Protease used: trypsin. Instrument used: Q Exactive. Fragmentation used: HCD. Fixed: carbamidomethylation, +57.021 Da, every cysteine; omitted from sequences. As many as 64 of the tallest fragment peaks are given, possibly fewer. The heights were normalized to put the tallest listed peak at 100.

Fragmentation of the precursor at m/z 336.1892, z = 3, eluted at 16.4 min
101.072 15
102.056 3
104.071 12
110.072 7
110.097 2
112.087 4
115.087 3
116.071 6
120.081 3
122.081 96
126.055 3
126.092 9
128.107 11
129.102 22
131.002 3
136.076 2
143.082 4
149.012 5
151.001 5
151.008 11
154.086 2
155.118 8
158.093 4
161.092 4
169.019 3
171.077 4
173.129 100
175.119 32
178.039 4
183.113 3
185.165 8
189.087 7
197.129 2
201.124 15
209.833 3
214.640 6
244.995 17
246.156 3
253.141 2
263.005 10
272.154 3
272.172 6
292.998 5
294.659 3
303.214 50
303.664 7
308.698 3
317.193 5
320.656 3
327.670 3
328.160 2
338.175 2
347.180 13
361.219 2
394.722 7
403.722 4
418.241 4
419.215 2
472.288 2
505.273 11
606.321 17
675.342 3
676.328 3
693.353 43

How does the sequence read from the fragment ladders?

Taking the precursor at m/z 336.1892 with its charge of 3+, we get a neutral mass of 1005.546 Da.

y series, C-terminal end first, starting from the mass of water plus a proton (19.018):
y1 175.119: +156.101 = R
y2 303.214: +128.095 = K
y3 418.241: +115.027 = D
y4 505.273: +87.032 = S
y5 606.321: +101.048 = T
y6 693.353: +87.032 = S
From the last y ion to the whole peptide (MH+): 313.20 = an unread stretch

The steps fix [gap 313.20]STSDKR, where a mass stands for residues that they leave open.

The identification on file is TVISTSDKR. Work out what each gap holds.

TVI accounts for the 313.20 gap (calc. 313.200).
Calculated mass 1005.545 Da; observed 1005.546 Da.

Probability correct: 0.99
Fragment ions:
175.119 y1
303.214 y2
418.241 y3
505.273 y4
253.141 y4 2+
606.321 y5
303.664 y5 2+
693.353 y6
347.180 y6 2+
403.722 y7 2+
201.124 b2
158.093 y1-NH3
294.659 y5-H2O 2+
675.342 y6-H2O
676.328 y6-NH3
338.175 y6-H2O 2+
183.113 b2-H2O
173.129 a2
161.092 ST-CO internal
171.077 ST-H2O internal
189.087 ST internal
112.087 imm R-NH3